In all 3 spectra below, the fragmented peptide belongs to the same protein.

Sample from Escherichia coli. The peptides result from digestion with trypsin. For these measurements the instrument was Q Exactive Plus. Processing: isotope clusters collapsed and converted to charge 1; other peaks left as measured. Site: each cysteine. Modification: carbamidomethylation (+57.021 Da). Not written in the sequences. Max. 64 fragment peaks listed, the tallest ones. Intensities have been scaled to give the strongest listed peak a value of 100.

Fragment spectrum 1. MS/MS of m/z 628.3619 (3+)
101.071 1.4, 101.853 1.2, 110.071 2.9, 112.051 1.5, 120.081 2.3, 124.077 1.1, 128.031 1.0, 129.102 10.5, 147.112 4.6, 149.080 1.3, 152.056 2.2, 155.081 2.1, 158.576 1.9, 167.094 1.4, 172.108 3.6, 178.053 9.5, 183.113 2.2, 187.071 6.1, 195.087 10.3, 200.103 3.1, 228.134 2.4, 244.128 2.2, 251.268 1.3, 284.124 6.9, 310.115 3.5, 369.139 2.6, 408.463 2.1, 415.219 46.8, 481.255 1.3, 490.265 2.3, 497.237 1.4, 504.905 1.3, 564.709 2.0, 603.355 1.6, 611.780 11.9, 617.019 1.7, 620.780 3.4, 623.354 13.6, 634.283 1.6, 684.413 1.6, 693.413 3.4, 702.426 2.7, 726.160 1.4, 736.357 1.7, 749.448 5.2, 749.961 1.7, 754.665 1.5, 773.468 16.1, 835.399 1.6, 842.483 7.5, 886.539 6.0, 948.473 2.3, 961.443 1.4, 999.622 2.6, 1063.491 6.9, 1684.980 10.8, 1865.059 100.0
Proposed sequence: QAGELQEKLIAVNRVSK (99%)
Fragment annotation: a1+ 101.071 | y1-H2O+ 129.102 | y1+ 147.112 | a2+ 172.108 | b2+ 200.103 | b4-NH3+ 369.139 | b9-H2O++ 490.265 | y5+ 603.355 | y6-H2O+ 684.413 | y6+ 702.426 | y13++ 749.448 | y7+ 773.468 | y15++ 842.483 | y8+ 886.539 | y9+ 999.622

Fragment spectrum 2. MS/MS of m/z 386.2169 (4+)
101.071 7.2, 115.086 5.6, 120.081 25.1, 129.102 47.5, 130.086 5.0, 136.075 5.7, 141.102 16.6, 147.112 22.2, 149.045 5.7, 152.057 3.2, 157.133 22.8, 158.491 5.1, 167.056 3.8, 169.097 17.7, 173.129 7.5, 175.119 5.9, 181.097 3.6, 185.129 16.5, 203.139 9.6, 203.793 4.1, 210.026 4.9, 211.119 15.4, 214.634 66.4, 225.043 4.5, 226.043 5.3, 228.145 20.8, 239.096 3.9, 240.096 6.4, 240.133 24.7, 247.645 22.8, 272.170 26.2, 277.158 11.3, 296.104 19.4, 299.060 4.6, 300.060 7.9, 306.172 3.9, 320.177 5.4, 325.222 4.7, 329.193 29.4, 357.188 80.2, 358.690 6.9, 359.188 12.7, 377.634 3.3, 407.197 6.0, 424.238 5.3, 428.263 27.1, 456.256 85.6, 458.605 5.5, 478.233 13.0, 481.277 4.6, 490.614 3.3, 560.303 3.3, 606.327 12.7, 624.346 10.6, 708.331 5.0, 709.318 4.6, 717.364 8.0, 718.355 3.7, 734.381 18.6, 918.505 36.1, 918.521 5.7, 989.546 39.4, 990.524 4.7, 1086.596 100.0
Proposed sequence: AREVPAAIQKAMEK (99%)
Fragment annotation: imm. Q 101.071 | y1-H2O+ 129.102 | y1-NH3+ 130.086 | int. PA-CO 141.102 | y1+ 147.112 | int. AI-CO 157.133 | int. PA 169.097 | int. AI 185.129 | b2-NH3+ 211.119 | b2+ 228.145 | int. PAA 240.133 | b5++ 277.158 | a3+ 329.193 | b3+ 357.188 | y6-H2O++ 358.690 | y6-NH3++ 359.188 | y3+ 407.197 | y7++ 424.238 | a4+ 428.263 | b4+ 456.256 | y4+ 478.233 | int. PAAIQ 481.277 | y5+ 606.327 | b6+ 624.346 | y6-NH3+ 717.364 | y6+ 734.381 | y8+ 918.505 | b9-H2O+ 918.521 | y9+ 989.546 | y10+ 1086.596

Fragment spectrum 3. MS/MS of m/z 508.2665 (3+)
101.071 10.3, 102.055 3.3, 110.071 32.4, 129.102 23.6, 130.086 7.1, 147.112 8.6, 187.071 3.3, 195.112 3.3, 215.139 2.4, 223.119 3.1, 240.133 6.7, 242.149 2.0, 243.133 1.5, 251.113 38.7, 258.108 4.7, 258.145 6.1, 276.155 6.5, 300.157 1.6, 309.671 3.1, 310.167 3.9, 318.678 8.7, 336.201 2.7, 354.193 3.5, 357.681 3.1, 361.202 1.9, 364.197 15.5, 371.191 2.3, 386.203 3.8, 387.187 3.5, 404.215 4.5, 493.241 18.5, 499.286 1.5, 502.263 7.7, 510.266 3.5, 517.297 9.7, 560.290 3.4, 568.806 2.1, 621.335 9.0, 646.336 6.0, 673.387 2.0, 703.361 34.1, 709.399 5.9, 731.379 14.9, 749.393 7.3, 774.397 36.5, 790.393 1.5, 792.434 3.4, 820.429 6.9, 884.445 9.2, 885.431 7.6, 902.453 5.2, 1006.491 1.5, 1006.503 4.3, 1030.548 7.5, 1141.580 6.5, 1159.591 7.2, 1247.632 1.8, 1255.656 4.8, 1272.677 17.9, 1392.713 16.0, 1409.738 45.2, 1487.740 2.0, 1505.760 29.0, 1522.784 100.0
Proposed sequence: [+42.0106]-AHIEKQAGELQEK (99%)
Fragment annotation: imm. Q 101.071 | imm. E 102.055 | imm. H 110.071 | y1-H2O+ 129.102 | y1-NH3+ 130.086 | y1+ 147.112 | int. GE 187.071 | int. IE-CO 215.139 | a2+ 223.119 | int. LQ 242.149 | int. IE 243.133 | b2+ 251.113 | int. QE 258.108 | y2-H2O+ 258.145 | y2+ 276.155 | int. GEL 300.157 | a3+ 336.201 | b3+ 364.197 | int. ELQ 371.191 | y3-H2O+ 386.203 | y3-NH3+ 387.187 | y3+ 404.215 | b4+ 493.241 | y4-H2O+ 499.286 | precursor-H2O+++ 502.263 | y4+ 517.297 | b10++ 560.290 | b5+ 621.335 | y5+ 646.336 | y6+ 703.361 | b6-H2O+ 731.379 | b6+ 749.393 | y7+ 774.397 | a7+ 792.434 | b7+ 820.429 | y8-H2O+ 884.445 | y8-NH3+ 885.431 | y8+ 902.453 | b9+ 1006.491 | y9+ 1030.548 | y10-H2O+ 1141.580 | y10+ 1159.591 | b11+ 1247.632 | y11-NH3+ 1255.656 | y11+ 1272.677 | y12-NH3+ 1392.713 | y12+ 1409.738 | precursor+ 1522.784

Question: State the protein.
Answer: Small ribosomal subunit protein uS5 (rpsE, P0A7W3).

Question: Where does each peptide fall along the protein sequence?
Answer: AHIEKQAGELQEK (2-14), QAGELQEKLIAVNRVSK (7-23), AREVPAAIQKAMEK (53-66).

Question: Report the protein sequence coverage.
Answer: Of 167 residues, they cover 36 (22%).